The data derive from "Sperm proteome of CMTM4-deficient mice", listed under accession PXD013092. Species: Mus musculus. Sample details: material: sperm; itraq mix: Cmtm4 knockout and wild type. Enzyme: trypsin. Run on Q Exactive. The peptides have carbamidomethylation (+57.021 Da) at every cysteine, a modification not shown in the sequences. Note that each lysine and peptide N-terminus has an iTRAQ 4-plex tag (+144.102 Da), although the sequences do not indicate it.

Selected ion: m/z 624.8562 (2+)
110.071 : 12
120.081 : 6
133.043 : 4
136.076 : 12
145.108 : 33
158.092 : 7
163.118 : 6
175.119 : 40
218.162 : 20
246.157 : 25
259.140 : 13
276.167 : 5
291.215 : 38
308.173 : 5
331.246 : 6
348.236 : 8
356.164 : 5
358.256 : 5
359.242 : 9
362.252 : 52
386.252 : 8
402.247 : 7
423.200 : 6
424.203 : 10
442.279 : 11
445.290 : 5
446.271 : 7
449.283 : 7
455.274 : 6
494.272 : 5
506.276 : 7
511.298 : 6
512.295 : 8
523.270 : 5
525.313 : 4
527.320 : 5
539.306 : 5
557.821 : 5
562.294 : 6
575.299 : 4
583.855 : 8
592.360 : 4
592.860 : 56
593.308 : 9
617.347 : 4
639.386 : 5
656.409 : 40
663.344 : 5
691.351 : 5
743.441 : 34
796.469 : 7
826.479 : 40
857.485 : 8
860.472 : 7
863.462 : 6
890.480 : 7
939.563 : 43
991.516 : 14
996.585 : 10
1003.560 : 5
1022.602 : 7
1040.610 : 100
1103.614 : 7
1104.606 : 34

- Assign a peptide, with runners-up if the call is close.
  TLM[+15.9949]SPLGITR
ID confidence: 99%

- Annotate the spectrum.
  175.119 (y_1), 276.167 (y_2), 446.271 (y_4), 656.409 (y_6), 743.441 (y_7), 890.480 (y_8), 1003.560 (y_9), 246.157 (b_1), 359.242 (b_2), 506.276 (b_3), 593.308 (b_4), 860.472 (b_7), 158.092 (y_1-NH3), 259.140 (y_2-NH3), 639.386 (y_6-NH3), 826.479 (y_8-CH4SO), 939.563 (y_9-CH4SO), 442.279 (b_3-CH4SO), 575.299 (b_4-H2O), 796.469 (b_7-CH4SO), 218.162 (a_1), 331.246 (a_2), 592.860 (p-CH4SO²⁺), 145.108 (cleaved tag)

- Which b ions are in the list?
  b1, b2, b3, b4 and b7.

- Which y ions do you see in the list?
  y1, y2, y4, y6, y7, y8 and y9.

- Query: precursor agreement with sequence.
  theoretical_mz=624.8587; error=-4.1 ppm.

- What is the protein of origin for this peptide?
  Alpha-1-antitrypsin 1-1 (Serpina1a, P07758), residues 319 to 328 (shared; other genes: 4).